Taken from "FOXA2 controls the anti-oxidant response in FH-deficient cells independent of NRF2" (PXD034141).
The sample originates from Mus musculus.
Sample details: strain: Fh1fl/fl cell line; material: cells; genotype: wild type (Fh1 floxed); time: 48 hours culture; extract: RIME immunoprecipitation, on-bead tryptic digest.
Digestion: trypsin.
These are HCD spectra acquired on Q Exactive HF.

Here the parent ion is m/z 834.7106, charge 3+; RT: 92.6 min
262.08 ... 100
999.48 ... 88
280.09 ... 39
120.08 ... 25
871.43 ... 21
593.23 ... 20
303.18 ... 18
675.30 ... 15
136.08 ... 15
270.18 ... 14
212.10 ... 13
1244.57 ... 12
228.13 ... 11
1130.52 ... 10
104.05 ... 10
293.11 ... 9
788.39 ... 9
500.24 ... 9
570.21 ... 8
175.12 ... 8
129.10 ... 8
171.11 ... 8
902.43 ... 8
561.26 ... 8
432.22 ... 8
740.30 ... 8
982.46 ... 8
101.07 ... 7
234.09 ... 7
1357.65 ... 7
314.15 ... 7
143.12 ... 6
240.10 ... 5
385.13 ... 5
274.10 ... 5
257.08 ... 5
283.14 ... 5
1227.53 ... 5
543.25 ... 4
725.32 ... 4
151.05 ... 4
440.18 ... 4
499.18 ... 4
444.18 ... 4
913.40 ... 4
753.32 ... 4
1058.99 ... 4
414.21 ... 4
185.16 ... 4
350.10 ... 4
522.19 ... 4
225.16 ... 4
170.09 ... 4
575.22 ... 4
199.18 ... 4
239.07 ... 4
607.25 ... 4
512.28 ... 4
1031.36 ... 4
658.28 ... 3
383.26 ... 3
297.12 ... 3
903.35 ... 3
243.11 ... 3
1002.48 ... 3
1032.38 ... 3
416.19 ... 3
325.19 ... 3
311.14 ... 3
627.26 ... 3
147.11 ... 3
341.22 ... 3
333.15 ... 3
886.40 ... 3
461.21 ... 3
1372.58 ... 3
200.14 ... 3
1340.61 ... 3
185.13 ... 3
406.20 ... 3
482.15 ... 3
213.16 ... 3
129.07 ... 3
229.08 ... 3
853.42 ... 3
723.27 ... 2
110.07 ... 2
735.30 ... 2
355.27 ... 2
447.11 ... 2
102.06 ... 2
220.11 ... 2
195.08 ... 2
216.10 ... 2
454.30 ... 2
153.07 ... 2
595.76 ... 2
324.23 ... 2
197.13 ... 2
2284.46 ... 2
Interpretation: EQQNAFYEILNMPNLNEEQR with a sodium ion in place of a proton (+21.982 Da); the site is not settled - high
Source protein: Immunoglobulin G-binding protein A (spa, P38507); Protein positions: 161-180; Organism: Staphylococcus aureus; Measured neutral mass: 2501.110 Da
Marked peaks: b2-H2O = 262.08 | y8 = 999.48 | b2 = 280.09 | immonium F = 120.08 | b5 = 593.23 | y2 = 303.18 | y5 = 675.30 | immonium Y = 136.08 | int(PN) = 212.10 | y10 = 1244.57 | int(LN) = 228.13 | y9 = 1130.52 | immonium M = 104.05 | int(YE) = 293.11 | y6 = 788.39 | y8^2 = 500.24 | y1 = 175.12 | y7 = 902.43 | y4 = 561.26 | y3 = 432.22 | b6 = 740.30 | y8-NH3 = 982.46 | immonium Q = 101.07 | y11 = 1357.65 | int(QNA) = 314.15 | int(FY-CO) = 283.14 | y10-NH3 = 1227.53 | y4-H2O = 543.25 | int(FYE) = 440.18 | y3-H2O = 414.21 | b4 = 522.19 | b5-H2O = 575.22 | y5-NH3 = 658.28 | b7 = 903.35 | int(QN) = 243.11 | int(PNL) = 325.19 | int(FY) = 311.14 | int(ILN) = 341.22 | int(NAF) = 333.15 | int(QNAF) = 461.21 | int(LN-CO) = 200.14 | y11-NH3 = 1340.61 | int(YEI) = 406.20 | b6-NH3 = 723.27 | immonium E = 102.06